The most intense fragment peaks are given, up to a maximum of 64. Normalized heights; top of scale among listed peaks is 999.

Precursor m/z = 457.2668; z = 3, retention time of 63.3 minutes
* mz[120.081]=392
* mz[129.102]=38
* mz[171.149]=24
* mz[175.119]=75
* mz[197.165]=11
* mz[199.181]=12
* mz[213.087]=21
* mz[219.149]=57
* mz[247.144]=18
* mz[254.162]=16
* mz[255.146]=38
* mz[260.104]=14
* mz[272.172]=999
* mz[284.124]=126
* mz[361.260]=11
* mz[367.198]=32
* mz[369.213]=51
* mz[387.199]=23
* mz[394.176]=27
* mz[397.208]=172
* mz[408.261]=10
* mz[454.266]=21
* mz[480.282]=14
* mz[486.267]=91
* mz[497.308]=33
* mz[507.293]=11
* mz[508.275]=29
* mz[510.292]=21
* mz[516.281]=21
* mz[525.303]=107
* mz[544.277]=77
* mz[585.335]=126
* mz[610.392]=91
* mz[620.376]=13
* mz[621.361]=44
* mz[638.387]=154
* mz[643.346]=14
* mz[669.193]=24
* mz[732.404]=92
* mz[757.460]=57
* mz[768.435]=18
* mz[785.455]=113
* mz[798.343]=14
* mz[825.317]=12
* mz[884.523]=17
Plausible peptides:
1. KLPDALFVVDPR: 0.99
Calculated monoisotopic mass: 1368.7765 Da | Precursor mass error: +1.5 ppm | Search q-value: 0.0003 | Precursor neutral mass: 1368.779 Da
Labelled peaks: 175.12: y1 | 272.17: y2 | 387.20: y3 | 486.27: y4 | 585.34: y5 | 732.40: y6 | 516.28: y9 2+ | 454.27: b4 | 525.30: b5 | 638.39: b6 | 785.46: b7 | 884.52: b8 | 254.16: y2-H2O | 255.15: y2-NH3 | 507.29: b5-H2O | 508.28: b5-NH3 | 620.38: b6-H2O | 621.36: b6-NH3 | 768.44: b7-NH3 | 497.31: a5 | 610.39: a6 | 757.46: a7 | 213.09: int PD | 219.15: int FV-CO | 247.14: int FV | 284.12: int PDA | 397.21: int LPDA | 544.28: int PDALF | 643.35: int PDALFV | 120.08: immonium F

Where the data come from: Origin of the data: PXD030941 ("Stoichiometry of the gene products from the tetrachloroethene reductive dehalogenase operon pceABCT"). Cell-free extracts and soluble and membrane fractions from cultures grown on H2 with tetrachloroethene were analysed by discovery shotgun proteomics. These runs guided peptide selection for a targeted, heavy-peptide quantification. Digestion of the proteins employed trypsin. The experiment used Orbitrap Exploris 480 as its mass spectrometer.